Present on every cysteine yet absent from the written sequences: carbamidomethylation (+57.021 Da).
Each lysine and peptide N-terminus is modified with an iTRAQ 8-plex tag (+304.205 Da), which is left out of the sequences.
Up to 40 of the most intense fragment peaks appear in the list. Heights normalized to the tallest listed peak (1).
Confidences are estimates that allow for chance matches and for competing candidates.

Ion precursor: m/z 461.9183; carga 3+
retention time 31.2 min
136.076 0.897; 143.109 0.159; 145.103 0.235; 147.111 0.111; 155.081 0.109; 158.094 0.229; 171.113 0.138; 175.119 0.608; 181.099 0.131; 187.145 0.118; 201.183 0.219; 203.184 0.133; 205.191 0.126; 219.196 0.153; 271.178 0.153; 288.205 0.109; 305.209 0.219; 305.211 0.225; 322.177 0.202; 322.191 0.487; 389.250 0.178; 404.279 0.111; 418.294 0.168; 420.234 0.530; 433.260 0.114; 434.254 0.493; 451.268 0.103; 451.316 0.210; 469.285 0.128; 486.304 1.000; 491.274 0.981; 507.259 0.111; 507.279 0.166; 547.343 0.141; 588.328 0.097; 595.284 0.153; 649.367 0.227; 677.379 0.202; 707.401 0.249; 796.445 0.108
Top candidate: EGPFYPTLR
Match probability: 0.99
Error: -12.3 ppm
Intensity explained: 54%
Bond coverage: 8 of 8
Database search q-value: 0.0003
Protein match: PUA domain-containing protein (MCTS1, A0ABI7VVG5)
Residues: 76-84
Species: Felis catus
Residues the ladder does not order: none
Annotation:
m/z 136.076: Imm-Y
m/z 155.081: int. GP
m/z 158.094: y1-17
m/z 175.119: y1
m/z 271.178: y2-17
m/z 288.205: y2
m/z 305.211: cleaved tag
m/z 389.250: y3
m/z 434.254: b1
m/z 469.285: y4-17
m/z 486.304: y4
m/z 491.274: b2
m/z 588.328: b3
m/z 649.367: y5
m/z 796.445: y6

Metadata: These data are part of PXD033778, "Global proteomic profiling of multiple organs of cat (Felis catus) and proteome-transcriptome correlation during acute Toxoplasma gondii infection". The sample was taken from Felis catus. Recorded for this sample: time: 7 days post-infection. Cleavage enzyme: trypsin. Acquisition was done on TripleTOF 5600.